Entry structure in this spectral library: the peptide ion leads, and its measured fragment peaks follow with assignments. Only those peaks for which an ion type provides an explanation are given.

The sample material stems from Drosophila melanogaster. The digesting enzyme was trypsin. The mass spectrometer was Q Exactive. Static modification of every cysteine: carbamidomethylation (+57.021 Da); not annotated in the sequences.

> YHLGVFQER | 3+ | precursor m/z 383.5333
101.070 4 imm. Q
110.072 13 imm. H
120.081 100 imm. F
136.076 4 imm. Y
158.092 6 y1-NH3
175.119 20 y1
251.150 2 internal HL
273.133 5 a2
286.149 1 y2-H2O
290.150 1 y4(2+)
301.129 28 b2
304.161 18 y2
414.212 10 b3
415.192 21 y3-NH3
432.220 34 y3
471.235 16 b4
542.310 4 a5
562.263 2 y4-NH3
570.302 16 b5
579.286 11 y4
Est. probability: 99%